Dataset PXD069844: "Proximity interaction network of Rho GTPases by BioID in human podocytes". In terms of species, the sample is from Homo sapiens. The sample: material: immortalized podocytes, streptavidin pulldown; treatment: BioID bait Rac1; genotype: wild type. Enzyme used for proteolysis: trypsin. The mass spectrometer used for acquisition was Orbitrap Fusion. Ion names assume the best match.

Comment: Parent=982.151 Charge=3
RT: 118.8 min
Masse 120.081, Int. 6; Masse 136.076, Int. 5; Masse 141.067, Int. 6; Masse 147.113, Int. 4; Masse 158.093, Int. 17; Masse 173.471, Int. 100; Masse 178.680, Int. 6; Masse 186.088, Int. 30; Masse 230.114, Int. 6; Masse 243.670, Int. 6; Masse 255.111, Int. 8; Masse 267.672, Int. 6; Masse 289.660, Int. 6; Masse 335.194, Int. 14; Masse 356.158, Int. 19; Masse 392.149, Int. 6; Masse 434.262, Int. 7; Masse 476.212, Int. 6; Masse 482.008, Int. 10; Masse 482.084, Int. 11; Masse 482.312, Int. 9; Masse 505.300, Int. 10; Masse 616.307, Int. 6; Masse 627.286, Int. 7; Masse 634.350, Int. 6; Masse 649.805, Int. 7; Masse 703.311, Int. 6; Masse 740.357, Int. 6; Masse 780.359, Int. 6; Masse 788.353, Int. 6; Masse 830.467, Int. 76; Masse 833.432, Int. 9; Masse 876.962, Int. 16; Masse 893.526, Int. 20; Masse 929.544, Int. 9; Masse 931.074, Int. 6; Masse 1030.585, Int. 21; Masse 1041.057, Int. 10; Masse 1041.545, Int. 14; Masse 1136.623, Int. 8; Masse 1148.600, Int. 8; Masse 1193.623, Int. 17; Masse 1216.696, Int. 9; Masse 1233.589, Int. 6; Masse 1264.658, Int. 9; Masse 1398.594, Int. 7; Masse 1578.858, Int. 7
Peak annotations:
ion	m/z
y1	147.113
y3	335.194
y4	434.262
y5	505.300
y6	634.350
y8	830.467
y9	929.544
y10	1030.585
y11	1216.696
y14	1578.858
y15²⁺	833.432
y16²⁺	876.962
y19²⁺	1041.057
b2	186.088
b3-H2O	255.111
b4-H2O	356.158
a2	158.093
int(TQ)	230.114
int(FED)	392.149
immonium F	120.081
immonium Y	136.076
ID: NASTFEDVTQVSSAYQK[Carboxymethyl]TVPVEAVTSK, probability 75%
Neutral mass: 2943.431 Da